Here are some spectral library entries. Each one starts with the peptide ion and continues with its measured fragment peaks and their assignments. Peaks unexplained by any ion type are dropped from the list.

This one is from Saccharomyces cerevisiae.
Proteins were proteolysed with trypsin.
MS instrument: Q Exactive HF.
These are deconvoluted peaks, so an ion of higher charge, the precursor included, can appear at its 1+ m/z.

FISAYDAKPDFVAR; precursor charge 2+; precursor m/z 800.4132
1452.751, 55 = y13
1339.664, 519 = y12
1252.636, 183 = y11
1181.596, 411 = y10
1018.532, 468 = y9
1000.516, 32 = y9-H2O
903.505, 461 = y8
832.469, 252 = y7
704.372, 999 = y6
687.340, 35 = y6-NH3
670.333, 189 = y12 2+
607.320, 40 = y5
492.293, 309 = y4
437.166, 101 = internal SAYD
419.228, 52 = b4
401.219, 119 = b4-H2O
350.135, 66 = internal AYD
348.192, 150 = b3
330.182, 153 = b3-H2O
322.140, 45 = internal SAY
279.097, 50 = internal YD
261.160, 261 = b2
246.156, 32 = y2
233.165, 598 = a2
200.140, 59 = internal AK
175.119, 124 = y1
159.077, 57 = internal SA
136.076, 98 = immonium Y
131.082, 31 = internal SA-CO
120.081, 363 = immonium F
Certainty: 0.99